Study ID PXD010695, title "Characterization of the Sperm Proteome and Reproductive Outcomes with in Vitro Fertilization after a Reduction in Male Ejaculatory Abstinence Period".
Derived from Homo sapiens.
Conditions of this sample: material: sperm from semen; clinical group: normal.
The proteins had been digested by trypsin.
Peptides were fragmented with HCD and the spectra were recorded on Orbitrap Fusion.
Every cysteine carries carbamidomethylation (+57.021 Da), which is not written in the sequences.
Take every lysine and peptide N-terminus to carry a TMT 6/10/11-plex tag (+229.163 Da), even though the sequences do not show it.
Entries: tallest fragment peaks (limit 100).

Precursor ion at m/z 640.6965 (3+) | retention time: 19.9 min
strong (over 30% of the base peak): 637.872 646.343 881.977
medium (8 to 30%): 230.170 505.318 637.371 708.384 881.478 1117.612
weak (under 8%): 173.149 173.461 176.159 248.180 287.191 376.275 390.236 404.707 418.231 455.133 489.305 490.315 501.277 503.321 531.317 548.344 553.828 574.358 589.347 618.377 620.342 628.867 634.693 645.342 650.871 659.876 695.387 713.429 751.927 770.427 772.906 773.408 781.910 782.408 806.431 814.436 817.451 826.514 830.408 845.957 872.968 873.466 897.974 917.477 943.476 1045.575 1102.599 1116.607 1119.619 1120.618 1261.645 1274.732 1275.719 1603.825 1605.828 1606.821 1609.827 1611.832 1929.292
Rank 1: GMLDPAEKDEK
Chance of being right: 99%
Alternative assignments: n/a
Error: +1.8 ppm
Intensity explained: 64%
Bond coverage: 10 of 10
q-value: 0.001
Taxon: Homo sapiens
Neutral mass: 1919.068 Da
Residues the ladder does not order: none
Peaks accounted for: 376.275 [y1]; 505.318 [y2]; 620.342 [y3]; 489.305 [y4^2]; 553.828 [y5^2]; 589.347 [y6^2]; 1274.732 [y7]; 637.872 [y7^2]; 695.387 [y8^2]; 751.927 [y9^2]; 817.451 [y10^2]; 287.191 [b1]; 418.231 [b2]; 531.317 [b3]; 646.343 [b4]; 814.436 [b6]; 943.476 [b7]; 650.871 [b8^2]; 708.384 [b9^2]; 772.906 [b10^2]; 628.867 [y7-H2O^2]; 390.236 [a2]; 503.321 [a3]; 634.693 [precursor-H2O^3]; 770.427 [internal PAEKD]; 230.170 [intact tag]; 773.408 [b10^2 iso1]